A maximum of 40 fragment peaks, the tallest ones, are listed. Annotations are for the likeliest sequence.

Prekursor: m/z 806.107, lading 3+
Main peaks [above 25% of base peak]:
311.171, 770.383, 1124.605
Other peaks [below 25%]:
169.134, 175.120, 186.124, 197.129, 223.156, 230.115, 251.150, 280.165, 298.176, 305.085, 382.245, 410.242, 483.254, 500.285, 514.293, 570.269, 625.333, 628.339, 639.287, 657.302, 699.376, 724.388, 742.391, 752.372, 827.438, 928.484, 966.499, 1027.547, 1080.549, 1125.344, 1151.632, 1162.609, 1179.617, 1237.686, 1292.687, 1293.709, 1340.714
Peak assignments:
m/z 169.134: PV-28 internal
m/z 175.120: y1
m/z 197.129: PV internal
m/z 223.156: a2
m/z 230.115: TQ internal
m/z 251.150: b2
m/z 280.165: SIP-18 internal
m/z 298.176: SIP internal
m/z 311.171: PVN internal
m/z 410.242: PVNV internal
m/z 483.254: y4-17
m/z 500.285: y4
m/z 570.269: b5
m/z 625.333: PVTQAQ internal
m/z 628.339: y5
m/z 639.287: b6-18
m/z 657.302: b6
m/z 699.376: y6
m/z 742.391: a7
m/z 752.372: b7-18
m/z 770.383: b7
m/z 827.438: y7
m/z 928.484: y8
m/z 966.499: b9
m/z 1027.547: y9
m/z 1080.549: b10
m/z 1124.605: y10
m/z 1162.609: b11-17
m/z 1179.617: b11
m/z 1237.686: y11
m/z 1292.687: b12
Suggested sequence: HLGFDSIPVNVIPVTQAQPVER
Confidence: confident
Mods: none; Formula: C109H174N30O32; Calculated monoisotopic mass: 2415.2910 Da; Protein match: 40S ribosomal protein S17 (SMACR_07374, A0A8S8ZJZ2); Location: 114-135; Residues the ladder does not order: H1-L2, G3-D5, P8-V9, P19-E21

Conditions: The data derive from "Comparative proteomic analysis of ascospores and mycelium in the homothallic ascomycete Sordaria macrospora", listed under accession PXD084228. The specimen is from Sordaria macrospora. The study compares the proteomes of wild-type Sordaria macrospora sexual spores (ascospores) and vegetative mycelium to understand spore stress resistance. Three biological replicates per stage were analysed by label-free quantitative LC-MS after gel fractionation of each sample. Sample conditions: genotype: wild type; medium: SWG medium. Digestion protease: trypsin. Setup: Q Exactive HF, HCD.